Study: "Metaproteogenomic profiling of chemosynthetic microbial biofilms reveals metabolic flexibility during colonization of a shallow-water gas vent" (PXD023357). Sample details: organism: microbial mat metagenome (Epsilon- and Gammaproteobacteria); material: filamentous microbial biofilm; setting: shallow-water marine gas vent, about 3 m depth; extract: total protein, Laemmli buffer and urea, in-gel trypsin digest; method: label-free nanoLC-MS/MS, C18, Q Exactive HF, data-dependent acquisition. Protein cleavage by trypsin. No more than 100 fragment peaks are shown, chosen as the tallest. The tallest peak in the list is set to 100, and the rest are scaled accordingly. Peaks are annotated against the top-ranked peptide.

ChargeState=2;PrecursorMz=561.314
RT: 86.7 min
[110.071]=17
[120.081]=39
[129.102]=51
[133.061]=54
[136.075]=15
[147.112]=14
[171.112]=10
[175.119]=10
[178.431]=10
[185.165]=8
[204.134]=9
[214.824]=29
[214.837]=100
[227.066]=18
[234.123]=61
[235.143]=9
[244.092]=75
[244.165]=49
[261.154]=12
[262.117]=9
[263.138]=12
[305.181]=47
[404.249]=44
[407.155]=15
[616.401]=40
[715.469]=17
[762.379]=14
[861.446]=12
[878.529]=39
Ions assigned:
129.10	y1-H2O
136.08	immonium Y
147.11	y1
204.13	y2
227.07	b2-NH3
244.09	b2
305.18	y3
404.25	y4
407.16	b3
616.40	y6
715.47	y7
878.53	y8
Candidates, best first:
1. DQYVLVVTGK | 99%
Share of listed intensity explained: 46% | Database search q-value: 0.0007 | Residues whose order the peaks leave open: D1-Q2, L5-V6